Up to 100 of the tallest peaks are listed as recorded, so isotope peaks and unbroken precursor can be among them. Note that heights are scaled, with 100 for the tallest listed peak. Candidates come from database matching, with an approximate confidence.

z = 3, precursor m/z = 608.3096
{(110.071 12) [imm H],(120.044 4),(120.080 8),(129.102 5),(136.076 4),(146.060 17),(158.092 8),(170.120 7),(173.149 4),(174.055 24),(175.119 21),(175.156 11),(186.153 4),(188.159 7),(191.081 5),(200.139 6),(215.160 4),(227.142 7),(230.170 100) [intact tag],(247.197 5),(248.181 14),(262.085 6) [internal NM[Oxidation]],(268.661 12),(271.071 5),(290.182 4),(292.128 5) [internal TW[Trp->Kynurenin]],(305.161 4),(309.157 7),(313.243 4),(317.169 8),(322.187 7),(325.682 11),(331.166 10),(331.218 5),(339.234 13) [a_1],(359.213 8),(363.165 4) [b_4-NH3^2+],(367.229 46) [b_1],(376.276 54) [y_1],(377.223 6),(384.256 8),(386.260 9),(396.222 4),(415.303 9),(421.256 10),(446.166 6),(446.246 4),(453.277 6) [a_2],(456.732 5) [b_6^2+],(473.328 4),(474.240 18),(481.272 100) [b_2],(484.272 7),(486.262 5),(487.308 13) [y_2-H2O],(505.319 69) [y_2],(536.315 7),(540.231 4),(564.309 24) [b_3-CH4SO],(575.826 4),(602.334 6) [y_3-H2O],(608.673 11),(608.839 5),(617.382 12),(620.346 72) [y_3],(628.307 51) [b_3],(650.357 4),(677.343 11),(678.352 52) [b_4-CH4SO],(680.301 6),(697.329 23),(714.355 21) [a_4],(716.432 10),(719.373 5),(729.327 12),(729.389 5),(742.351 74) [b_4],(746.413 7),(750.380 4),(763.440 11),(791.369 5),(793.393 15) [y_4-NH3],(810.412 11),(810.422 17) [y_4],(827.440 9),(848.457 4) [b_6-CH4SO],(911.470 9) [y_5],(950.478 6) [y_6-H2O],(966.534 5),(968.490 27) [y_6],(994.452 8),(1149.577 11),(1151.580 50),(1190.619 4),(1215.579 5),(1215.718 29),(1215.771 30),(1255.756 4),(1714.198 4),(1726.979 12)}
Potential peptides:
- [TMT6plex]-HNM[Oxidation]NIGTW[Trp->Kynurenin]DEK[TMT6plex] 0.90
Mods: a TMT 6/10/11-plex tag on the N-terminus, oxidation on M3, oxidation to kynurenine on W8 and a TMT 6/10/11-plex tag on K11 | Mass error: -0.9 ppm | Matched intensity: 55% | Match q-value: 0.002 | Protein: YTH domain-containing family protein 3 (Ythdf3, Q8BYK6) | Order not shown by the fragments: none

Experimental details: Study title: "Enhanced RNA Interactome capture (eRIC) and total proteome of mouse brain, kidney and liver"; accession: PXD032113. The origin of the sample is Mus musculus. Enzyme used for proteolysis: trypsin. What were the spectra measured on? Orbitrap Fusion Lumos.